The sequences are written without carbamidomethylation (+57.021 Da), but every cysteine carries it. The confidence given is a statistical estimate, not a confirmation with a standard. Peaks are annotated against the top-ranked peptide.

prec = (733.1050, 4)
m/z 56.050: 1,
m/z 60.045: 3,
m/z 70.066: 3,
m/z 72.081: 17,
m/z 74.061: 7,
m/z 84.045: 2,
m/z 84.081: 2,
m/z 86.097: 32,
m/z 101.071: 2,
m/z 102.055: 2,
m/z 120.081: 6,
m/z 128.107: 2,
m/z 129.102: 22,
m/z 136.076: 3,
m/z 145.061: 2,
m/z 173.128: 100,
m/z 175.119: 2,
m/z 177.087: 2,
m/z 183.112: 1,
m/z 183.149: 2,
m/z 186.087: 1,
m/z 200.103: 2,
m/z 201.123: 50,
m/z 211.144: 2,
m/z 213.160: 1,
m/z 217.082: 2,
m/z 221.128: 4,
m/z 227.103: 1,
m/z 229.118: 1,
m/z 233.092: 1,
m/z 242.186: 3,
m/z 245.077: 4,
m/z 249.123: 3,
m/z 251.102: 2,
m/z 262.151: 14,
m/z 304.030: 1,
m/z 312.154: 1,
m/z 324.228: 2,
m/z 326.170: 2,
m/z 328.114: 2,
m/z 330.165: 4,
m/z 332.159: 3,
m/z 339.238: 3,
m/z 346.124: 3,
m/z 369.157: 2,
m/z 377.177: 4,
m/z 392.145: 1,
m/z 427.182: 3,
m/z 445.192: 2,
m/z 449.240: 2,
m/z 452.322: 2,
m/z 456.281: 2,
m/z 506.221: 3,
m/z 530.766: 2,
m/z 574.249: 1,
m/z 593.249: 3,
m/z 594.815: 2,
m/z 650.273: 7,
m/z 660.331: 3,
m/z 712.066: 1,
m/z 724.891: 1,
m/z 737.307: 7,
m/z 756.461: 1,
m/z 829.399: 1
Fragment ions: 175.119 is y1 +R | 262.151 is y2 +S | 377.177 is y3 +D | 506.221 is y4 +E | 593.249 is y5 +S | 650.273 is y6 +G | 737.307 is y7 +S | 369.157 is y7(2+) | 530.766 is y10(2+) +PII | 594.815 is y11(2+) +K | 724.891 is y13(2+) +FI | 201.123 is b2 +TV | 330.165 is b3 +E | 445.192 is b4 +D | 183.112 is b2-H2O | 312.154 is b3-H2O | 427.182 is b4-H2O | 74.061 is a1 | 173.128 is a2 | 145.061 is internal-SG | 183.149 is internal-PI-CO | 211.144 is internal-PI | 217.082 is internal-TD | 229.118 is internal-VE | 242.186 is internal-IK | 245.077 is internal-ED | 324.228 is internal-PII | 328.114 is internal-TDE-H2O | 339.238 is internal-IKP | 346.124 is internal-TDE | 392.145 is internal-DEF | 452.322 is internal-IKPI | 60.045 is imm S | 70.066 is imm P | 72.081 is imm V | 84.045 is imm E-H2O | 84.081 is imm K-NH3 | 86.097 is imm L/I | 102.055 is imm E | 120.081 is imm F | 136.076 is imm Y
Shortlist:
1) TVEDGYEKDVTDEFIKPIISGSEDSR | 99%
Monoisotopic mass: 2928.3876 Da; Error: +1.1 ppm; Intensity explained: 83%; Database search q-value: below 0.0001; Protein match: 2,3-bisphosphoglycerate-independent phosphoglycerate mutase (CNAG_06900, J9VL33); Position in protein: 242-267; Taxon: Cryptococcus neoformans; Observed mass: 2928.391 Da

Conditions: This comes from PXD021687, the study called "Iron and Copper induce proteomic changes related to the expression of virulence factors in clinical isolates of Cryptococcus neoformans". This sample is of Cryptococcus neoformans VNI origin. Conditions of this sample: strain: clinical isolate 2807 (VNI); material: cytoplasmic protein extract of yeast cells; medium: minimal medium. Protein digestion was performed with trypsin. Instrument of acquisition: Q Exactive HF.